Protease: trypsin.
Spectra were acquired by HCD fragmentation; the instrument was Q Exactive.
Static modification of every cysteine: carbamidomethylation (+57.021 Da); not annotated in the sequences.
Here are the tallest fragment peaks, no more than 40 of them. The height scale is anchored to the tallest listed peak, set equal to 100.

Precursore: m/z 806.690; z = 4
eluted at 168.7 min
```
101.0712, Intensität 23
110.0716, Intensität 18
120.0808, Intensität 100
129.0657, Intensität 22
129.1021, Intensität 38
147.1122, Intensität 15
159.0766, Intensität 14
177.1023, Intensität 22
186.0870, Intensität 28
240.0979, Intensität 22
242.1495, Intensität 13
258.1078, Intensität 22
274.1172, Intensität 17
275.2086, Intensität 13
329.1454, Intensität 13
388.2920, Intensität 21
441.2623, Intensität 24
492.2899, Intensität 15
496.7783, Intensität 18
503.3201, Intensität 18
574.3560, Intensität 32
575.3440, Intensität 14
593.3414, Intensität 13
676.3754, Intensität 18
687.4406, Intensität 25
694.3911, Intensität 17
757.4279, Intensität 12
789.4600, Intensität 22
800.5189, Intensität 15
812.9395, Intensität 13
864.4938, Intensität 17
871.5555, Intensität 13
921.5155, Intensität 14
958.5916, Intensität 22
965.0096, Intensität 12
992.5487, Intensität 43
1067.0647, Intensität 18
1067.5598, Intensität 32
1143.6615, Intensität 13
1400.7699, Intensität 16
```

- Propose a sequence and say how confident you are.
  AGIIHTTIGQVGFSAEQIEQNASALIADLKK - almost certain, 99%

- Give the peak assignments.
  120.0808 [imm. F], 992.5487 [b10], 129.1021 [y1-H2O], 574.3560 [y5], 1067.5598 [y20++ M+1], 186.0870 [internal-GQ], 687.4406 [y6], 101.0712 [a2], 240.0979 [internal-EQ-H2O], 958.5916 [y9], 129.0657 [b2], 789.4600 [b8-H2O], 258.1078 [internal-EQ], 388.2920 [y3], 503.3201 [y4], 496.7783 [b10++], 1067.0647 [y20++], 676.3754 [b7-H2O], 110.0716 [imm. H], 864.4938 [b9], 694.3911 [b7], 1400.7699 [y13], 492.2899 [b5], 147.1122 [y1], 800.5189 [y7], 921.5155 [y17++], 159.0766 [internal-SA], 1143.6615 [y11], 329.1454 [internal-AEQ], 812.9395 [y15-NH3++], 242.1495 [b3], 593.3414 [b6], 871.5555 [y8], 275.2086 [y2], 757.4279 [y14++], 965.0096 [y18++]

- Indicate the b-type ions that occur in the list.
  b2, b3, b5, b6, b7, b9 and b10.

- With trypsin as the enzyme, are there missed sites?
  Missed cleavage count: 1; located after K30.